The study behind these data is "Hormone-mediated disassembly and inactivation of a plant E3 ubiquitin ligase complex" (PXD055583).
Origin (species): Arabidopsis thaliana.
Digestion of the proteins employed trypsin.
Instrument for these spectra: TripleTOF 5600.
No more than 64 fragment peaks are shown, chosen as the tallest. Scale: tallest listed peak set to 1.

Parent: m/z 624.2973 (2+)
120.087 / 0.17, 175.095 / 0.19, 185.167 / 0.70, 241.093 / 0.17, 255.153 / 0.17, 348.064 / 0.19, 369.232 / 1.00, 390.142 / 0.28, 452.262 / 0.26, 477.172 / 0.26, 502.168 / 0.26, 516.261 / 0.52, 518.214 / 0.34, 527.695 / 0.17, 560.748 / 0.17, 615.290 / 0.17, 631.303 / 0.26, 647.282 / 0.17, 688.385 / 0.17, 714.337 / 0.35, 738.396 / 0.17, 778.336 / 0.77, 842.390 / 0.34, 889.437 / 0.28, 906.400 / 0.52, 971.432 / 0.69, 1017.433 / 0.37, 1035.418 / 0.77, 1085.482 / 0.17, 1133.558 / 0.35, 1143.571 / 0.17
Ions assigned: y3 +PPR at 369.232, y4 +M(ox) at 516.261, y6 +M(ox)D at 778.336, y8 +EQ at 1035.418, y8^2 at 518.214, y4-CH4SO at 452.262, y8-CH4SO at 971.432, a2 at 185.167, precursor-H2O^2 at 615.290
What it could be:
1. IVEQM(ox)DM(ox)PPR, probable, 90%
Chemical formula: C51H86N14O18S2 | Monoisotopic mass: 1246.5686 Da | Bonds covered: 4 of 9 | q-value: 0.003